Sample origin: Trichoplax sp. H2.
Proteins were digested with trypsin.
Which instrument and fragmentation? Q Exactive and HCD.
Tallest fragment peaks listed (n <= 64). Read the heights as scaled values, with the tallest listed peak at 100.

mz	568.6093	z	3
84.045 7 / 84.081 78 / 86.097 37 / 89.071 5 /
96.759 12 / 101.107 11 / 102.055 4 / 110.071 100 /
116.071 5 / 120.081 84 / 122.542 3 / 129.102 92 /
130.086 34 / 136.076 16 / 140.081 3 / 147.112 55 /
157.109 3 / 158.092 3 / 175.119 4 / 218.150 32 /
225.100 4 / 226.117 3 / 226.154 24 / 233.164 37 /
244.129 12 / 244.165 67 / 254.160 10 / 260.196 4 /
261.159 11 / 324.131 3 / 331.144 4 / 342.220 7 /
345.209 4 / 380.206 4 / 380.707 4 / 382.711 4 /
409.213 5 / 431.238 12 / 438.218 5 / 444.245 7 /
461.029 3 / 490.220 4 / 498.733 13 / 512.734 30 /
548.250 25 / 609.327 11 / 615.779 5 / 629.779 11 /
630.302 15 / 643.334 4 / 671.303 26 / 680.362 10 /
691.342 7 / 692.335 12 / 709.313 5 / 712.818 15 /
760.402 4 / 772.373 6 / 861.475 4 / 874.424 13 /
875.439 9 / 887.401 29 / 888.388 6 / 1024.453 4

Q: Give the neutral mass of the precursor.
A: Take the m/z, subtract 1.00728, multiply what remains by 3, and you get 1702.806 Da.

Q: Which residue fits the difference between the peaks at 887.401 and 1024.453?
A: The spacing of 137.052 matches histidine (H), whose residue mass is 137.059.

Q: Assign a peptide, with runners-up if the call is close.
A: RPQNFEDHAYTTPK
Confidence in the match: 99%

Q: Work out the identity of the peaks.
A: 110.071 [imm(H)], 129.102 [y1-H2O], 120.081 [imm(F)], 84.081 [imm(K-NH3)], 244.165 [y2], 147.112 [y1], 130.086 [y1-NH3], 512.734 [b8 2+], 887.401 [b7], 671.303 [b11-H2O 2+], 548.250 [b9 2+], 226.154 [y2-H2O], 136.076 [imm(Y)], 609.327 [y5], 629.779 [b10 2+], 101.107 [imm(K)], 254.160 [b2], 680.362 [y6], 84.045 [imm(E-H2O)], 772.373 [b6], 409.213 [y7 2+], 102.055 [imm(E)], 643.334 [b5], 1024.453 [b8], 345.209 [y3], 226.117 [PQ internal], 324.131 [DHA internal]

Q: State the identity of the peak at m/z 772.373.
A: The identity of the m/z 772.373 peak is b6: the first 6 residues (RPQNFE), charge 1+.

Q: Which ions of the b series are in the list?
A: b2, b5, b6, b7, b8, b9 and b10.

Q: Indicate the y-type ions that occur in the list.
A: y1, y2, y3, y5, y6 and y7.

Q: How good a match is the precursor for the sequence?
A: Error in ppm: -0.2 (calculated m/z 568.6094).